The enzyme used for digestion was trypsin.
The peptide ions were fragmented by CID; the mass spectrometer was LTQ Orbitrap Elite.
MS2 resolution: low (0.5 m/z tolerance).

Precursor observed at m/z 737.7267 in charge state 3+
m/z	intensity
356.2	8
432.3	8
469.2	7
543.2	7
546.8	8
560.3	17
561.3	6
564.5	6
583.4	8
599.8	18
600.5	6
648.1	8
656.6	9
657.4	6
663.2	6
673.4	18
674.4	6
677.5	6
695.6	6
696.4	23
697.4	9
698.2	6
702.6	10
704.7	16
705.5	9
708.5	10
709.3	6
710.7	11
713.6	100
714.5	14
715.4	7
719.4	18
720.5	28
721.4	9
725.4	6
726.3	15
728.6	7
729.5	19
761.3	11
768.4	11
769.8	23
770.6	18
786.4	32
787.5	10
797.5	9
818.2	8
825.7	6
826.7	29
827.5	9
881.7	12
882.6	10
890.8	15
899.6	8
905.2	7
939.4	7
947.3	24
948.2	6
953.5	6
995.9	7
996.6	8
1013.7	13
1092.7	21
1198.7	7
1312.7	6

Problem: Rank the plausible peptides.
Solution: NQILNLTTDNANILLQIDNA (prob. 0.99)

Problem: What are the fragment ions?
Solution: b3+ 356.2, y4+ 432.3, b4+ 469.2, y5-NH3+ 543.2, y5+ 560.3, y5+ isotope 561.3, b10++ 564.5, b5+ 583.4, b11++ 599.8, y6+ 673.4, y6+ isotope 674.4, b6+ 696.4, b6+ isotope 697.4, b13++ 713.6, y7-H2O+ 768.4, b14++ 769.8, y7+ 786.4, y7+ isotope 787.5, b7+ 797.5, b15++ 826.7, b16-H2O++ 881.7, b16++ 890.8, y8+ 899.6, b17++ 947.3, y9+ 1013.7, b12+ 1312.7

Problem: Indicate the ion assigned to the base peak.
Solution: m/z 713.6 corresponds to b13++, i.e. the first 13 residues (NQILNLTTDNANI), charge 2+.

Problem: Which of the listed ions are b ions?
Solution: b3, b4, b5, b6, b7, b10, b11, b12, b13, b14, b15, b16 and b17.